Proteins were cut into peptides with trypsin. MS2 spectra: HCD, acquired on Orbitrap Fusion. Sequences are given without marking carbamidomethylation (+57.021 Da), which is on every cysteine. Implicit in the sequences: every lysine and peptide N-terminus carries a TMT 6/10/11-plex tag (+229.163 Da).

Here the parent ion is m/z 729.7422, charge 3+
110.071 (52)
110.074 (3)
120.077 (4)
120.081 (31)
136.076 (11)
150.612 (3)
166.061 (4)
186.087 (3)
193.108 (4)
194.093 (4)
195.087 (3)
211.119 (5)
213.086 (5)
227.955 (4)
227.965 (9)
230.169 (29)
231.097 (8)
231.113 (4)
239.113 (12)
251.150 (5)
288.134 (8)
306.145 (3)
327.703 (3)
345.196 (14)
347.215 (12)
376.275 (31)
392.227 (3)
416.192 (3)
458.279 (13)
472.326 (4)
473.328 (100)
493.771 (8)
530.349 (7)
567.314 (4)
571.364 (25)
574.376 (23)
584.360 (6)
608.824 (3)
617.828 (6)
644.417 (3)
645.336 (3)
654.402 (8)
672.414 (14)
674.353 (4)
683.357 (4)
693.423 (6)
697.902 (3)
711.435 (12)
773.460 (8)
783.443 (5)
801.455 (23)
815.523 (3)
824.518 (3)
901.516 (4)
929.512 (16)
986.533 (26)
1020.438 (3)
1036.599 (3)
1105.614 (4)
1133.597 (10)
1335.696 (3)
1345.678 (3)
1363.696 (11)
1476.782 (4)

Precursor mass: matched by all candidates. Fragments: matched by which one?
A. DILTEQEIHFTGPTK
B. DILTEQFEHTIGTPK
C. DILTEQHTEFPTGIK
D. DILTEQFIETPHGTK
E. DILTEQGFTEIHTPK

The answer is E. b and y ions matched in the spectrum: 8 for A, 9 for B, 7 for C, 7 for D and 15 for E.

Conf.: high
Marked peaks: 376.275 -> y1, 473.328 -> y2, 574.376 -> y3, 711.435 -> y4, 824.518 -> y5, 345.196 -> b1, 458.279 -> b2, 571.364 -> b3, 672.414 -> b4, 801.455 -> b5, 929.512 -> b6, 986.533 -> b7, 1133.597 -> b8, 1363.696 -> b10, 1476.782 -> b11, 693.423 -> y4-H2O, 347.215 -> y4-H2O++, 1036.599 -> y7-H2O, 654.402 -> b4-H2O, 783.443 -> b5-H2O, 1345.678 -> b10-H2O, 644.417 -> a4, 773.460 -> a5, 901.516 -> a6, 1105.614 -> a8, 1335.696 -> a10, 186.087 -> internal QG, 211.119 -> internal HT-CO, 213.086 -> internal TE-H2O, 231.097 -> internal TE, 239.113 -> internal HT, 251.150 -> internal IH, 288.134 -> internal GFT-H2O, 306.145 -> internal GFT, 110.071 -> imm(H), 120.081 -> imm(F), 230.169 -> whole tag